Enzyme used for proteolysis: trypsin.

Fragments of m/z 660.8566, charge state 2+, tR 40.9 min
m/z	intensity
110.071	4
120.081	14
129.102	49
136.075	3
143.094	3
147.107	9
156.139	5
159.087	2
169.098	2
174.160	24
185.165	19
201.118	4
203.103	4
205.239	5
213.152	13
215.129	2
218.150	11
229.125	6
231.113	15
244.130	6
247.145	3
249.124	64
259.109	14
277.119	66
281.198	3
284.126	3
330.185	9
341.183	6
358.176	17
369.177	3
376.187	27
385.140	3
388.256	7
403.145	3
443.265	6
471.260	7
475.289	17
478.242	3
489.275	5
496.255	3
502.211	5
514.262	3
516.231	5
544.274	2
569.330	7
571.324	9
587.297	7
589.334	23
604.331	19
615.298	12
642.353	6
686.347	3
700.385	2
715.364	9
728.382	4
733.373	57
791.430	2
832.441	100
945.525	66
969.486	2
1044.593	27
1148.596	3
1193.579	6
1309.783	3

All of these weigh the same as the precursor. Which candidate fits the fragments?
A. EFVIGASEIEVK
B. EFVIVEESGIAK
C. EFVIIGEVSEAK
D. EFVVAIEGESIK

Choose B, EFVIVEESGIAK.

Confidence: high
Annotation: y(8)+ 832.44, y(9)+ 945.53, b(2)+ 277.12, a(2)+ 249.12, y(7)+ 733.37, y(1)-H2O+ 129.10, b(3)+ 376.19, y(10)+ 1044.59, y(6)+ 604.33, y(5)+ 475.29, b(3)-H2O+ 358.18, immonium F 120.08, b(2)-H2O+ 259.11, y(2)+ 218.15, y(7)-H2O+ 715.36, y(4)+ 388.26, b(4)-H2O+ 471.26, b(4)+ 489.28, int EESG 403.15, int FV 247.15